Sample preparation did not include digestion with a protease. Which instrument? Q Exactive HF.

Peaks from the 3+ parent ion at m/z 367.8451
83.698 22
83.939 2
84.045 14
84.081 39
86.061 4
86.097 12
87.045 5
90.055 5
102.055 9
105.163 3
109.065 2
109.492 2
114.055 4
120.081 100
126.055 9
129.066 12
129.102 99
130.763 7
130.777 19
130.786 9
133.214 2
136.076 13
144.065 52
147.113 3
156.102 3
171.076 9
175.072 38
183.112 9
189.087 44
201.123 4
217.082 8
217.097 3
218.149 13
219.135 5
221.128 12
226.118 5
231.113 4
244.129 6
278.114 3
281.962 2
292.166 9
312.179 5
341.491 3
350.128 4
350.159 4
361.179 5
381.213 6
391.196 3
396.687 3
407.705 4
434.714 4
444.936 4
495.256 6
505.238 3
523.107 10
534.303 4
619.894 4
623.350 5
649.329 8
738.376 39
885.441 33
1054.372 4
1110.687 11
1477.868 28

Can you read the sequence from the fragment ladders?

The precursor is at m/z 367.8451, its charge is 3+, and its neutral mass is 1100.513 Da.

We read the y series from the C-terminus, starting from water plus a proton (19.018):
y1 90.055: +71.037 = A
y2 218.149: +128.094 = K
y3 381.213: +163.064 = Y
y4 495.256: +114.043 = N
y5 623.350: +128.094 = K
y6 738.376: +115.026 = D
y7 885.441: +147.065 = F
Taking the last y ion from MH+ leaves 216.08 = tentatively C + L/I, or D + T, or E + S, order unknown

Combined: [216.08]FDKNYKA. These steps give only the mass of each gap.

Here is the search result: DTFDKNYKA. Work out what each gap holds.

216.08 = DT (calculated 216.075)
Calculated mass 1100.514 Da; observed 1100.513 Da.

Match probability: 99%
Identified fragments:
- imm. K-NH3, 84.081
- y1, 90.055
- imm. F, 120.081
- imm. Y, 136.076
- a2, 189.087
- y2-NH3, 201.123
- b2, 217.082
- y2, 218.149
- y5 2+, 312.179
- y6-NH3 2+, 361.179
- y3, 381.213
- internal FDK, 391.196
- y7-NH3 2+, 434.714
- y4, 495.256
- internal FDKN, 505.238
- internal KNYK, 534.303
- y5, 623.350
- y6, 738.376
- y7, 885.441